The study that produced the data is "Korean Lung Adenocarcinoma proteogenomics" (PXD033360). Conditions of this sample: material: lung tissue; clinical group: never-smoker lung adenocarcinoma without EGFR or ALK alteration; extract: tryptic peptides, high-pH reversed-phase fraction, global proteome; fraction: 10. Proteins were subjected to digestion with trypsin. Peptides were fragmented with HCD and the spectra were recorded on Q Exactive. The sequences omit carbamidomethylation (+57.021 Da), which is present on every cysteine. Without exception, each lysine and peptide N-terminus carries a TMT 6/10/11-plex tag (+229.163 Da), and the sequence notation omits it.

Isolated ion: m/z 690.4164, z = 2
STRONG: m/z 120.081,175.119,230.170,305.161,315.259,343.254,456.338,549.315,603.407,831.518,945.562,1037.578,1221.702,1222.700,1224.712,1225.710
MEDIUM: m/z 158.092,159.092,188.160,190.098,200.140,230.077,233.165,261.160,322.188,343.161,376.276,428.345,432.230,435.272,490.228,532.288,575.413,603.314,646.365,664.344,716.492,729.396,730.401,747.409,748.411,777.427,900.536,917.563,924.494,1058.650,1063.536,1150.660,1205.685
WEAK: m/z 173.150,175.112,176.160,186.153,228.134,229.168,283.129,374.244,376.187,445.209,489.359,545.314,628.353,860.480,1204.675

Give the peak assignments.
{"230.170": "intact tag", "549.315": "y4+", "831.518": "b5+", "343.254": "b1+", "175.119": "y1+", "945.562": "b6+", "603.407": "b3+", "456.338": "b2+", "1037.578": "y8+", "315.259": "a1+", "120.081": "imm. F", "305.161": "y2-NH3+", "924.494": "y7+", "532.288": "y4-NH3+", "158.092": "y1-NH3+", "716.492": "b4+", "343.161": "int(IDN)", "917.563": "a6+", "428.345": "a2+", "777.427": "y6+", "261.160": "int(LF)", "230.077": "int(DN)", "322.188": "y2+", "575.413": "a3+", "233.165": "int(LF-CO)", "664.344": "y5+", "490.228": "int(FIDN)", "200.140": "int(NI-CO)", "1058.650": "b7+", "435.272": "y3+", "228.134": "int(NI)", "376.187": "int(FID)", "374.244": "int(LFI)"}

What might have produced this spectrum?
LLFIDNIFR
How sure: very strong, 99%

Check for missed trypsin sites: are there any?
No missed cleavages.